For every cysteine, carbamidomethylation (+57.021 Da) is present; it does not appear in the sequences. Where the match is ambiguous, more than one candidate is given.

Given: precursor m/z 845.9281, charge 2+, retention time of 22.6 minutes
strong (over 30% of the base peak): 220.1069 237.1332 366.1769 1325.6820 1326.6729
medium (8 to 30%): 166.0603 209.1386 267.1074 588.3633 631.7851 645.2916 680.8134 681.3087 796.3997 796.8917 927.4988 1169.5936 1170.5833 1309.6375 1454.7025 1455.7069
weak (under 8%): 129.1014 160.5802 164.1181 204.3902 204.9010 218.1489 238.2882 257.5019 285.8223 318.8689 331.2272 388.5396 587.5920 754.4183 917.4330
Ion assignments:
218.1489 y(2) +AK
754.4183 y(7)
1169.5936 y(11)
1325.6820 y(13) +GV
1454.7025 y(14) +E
796.3997 y(15) 2+ +H
237.1332 b(2) +VH
366.1769 b(3) +E
645.2916 b(12) 2+
680.8134 b(13) 2+ +A
129.1014 y(1)-H2O
1455.7069 b(14)-H2O
209.1386 a(2)
267.1074 int(HE)
681.3087 b(13) 2+ 13C
Proposed peptides:
#1 VHEGVNETATHNALAK | very high
Chemical formula: C71H115N23O25
Bonds covered: 8 of 15
Species: Mytilus edulis
Neutral mass: 1689.842 Da
Stretches of unproven order: G4-V5, N6-A9, T10-N12, A15-K16

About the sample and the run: The sample was sourced from Mytilus edulis. Conditions of this sample: material: digestive gland mitochondria; extract: phosphoprotein enrichment; treatment: hypoxia-reoxygenation (10 min anoxia, 15 min reoxygenation). The sample was digested using trypsin. The instrument in this experiment was Q Exactive.